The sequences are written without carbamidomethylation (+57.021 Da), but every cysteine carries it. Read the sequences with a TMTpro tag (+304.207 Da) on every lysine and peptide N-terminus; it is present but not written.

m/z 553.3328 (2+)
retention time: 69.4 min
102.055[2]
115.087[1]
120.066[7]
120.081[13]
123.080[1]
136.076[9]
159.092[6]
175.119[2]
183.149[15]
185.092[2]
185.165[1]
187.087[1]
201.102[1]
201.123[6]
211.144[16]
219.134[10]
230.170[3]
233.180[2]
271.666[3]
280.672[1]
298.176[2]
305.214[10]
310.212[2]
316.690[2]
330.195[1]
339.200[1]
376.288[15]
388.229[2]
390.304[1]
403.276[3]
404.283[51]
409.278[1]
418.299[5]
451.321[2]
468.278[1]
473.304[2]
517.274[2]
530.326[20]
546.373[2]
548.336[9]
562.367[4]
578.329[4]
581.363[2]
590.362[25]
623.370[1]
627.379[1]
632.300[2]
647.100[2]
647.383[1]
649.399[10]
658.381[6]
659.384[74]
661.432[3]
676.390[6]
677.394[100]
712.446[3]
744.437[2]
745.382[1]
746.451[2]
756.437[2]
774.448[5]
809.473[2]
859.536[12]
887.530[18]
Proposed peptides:
1) VWSPLVT: almost certain, 99%
Molecular formula: C47[13C]7H85N9[15N]2O13
Calculated monoisotopic mass: 1104.6504 Da
Error: +0.6 ppm
Bonds covered: 6 of 6
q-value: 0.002
Protein: PDZ and LIM domain protein 1 (PDLIM1, O00151)
Location: 88-94
Order not fixed by the main ion series: none
Matched peaks: 102.055 y1-H2O, 120.066 y1, 159.092 W immonium, 183.149 PL-CO internal, 185.092 SP internal, 201.123 y2-H2O, 211.144 PL internal, 219.134 y2, 298.176 SPL internal, 305.214 whole tag, 310.212 PLV internal, 376.288 a1, 404.283 b1, 562.367 a2, 590.362 b2, 649.399 a3, 659.384 b3-H2O, 677.394 b3, 746.451 a4, 756.437 b4-H2O, 774.448 b4, 859.536 a5, 887.530 b5

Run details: Origin (species): Homo sapiens. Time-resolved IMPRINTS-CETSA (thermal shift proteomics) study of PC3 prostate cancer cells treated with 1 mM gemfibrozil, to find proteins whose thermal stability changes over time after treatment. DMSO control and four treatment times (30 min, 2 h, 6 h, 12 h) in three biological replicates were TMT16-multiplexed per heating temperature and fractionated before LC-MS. Sample conditions: strain: PC3; fraction: 17. Proteins were cut into peptides with trypsin. Fragmentation by HCD; spectra measured on Q Exactive.